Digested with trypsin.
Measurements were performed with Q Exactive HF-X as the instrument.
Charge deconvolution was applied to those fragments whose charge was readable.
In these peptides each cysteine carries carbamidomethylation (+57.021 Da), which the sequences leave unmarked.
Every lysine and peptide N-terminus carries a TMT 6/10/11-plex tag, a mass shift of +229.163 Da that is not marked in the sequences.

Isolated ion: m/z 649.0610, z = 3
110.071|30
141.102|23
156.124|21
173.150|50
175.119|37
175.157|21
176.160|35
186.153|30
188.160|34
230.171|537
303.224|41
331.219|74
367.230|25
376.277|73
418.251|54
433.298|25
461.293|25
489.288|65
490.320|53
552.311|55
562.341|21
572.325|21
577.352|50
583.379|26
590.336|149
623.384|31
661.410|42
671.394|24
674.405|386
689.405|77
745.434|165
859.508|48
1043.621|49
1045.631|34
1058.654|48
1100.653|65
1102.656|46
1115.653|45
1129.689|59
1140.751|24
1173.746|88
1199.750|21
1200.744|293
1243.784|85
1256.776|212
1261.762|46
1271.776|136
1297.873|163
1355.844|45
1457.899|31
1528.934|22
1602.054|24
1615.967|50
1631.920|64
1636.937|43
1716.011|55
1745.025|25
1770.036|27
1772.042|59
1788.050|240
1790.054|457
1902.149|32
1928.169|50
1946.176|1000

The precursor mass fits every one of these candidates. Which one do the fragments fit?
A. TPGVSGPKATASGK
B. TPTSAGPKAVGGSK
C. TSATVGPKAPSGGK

C; TSATVGPKAPSGGK. The b and y ion matches total 4 for A, 3 for B and 15 for C.

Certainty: 99%
Annotation: 230.171 -> cleaved tag, 303.224 -> a1, 331.219 -> b1, 376.277 -> y1, 418.251 -> b2, 433.298 -> y2, 461.293 -> a3, 489.288 -> b3, 490.320 -> y3, 562.341 -> a4, 572.325 -> b4-H2O, 577.352 -> y4, 583.379 -> int GPKA, 590.336 -> b4, 661.410 -> a5, 671.394 -> b5-H2O, 674.405 -> y5, 689.405 -> b5, 1199.750 -> y8, 1200.744 -> b8, 1243.784 -> a9, 1256.776 -> y9, 1271.776 -> b9, 1355.844 -> y10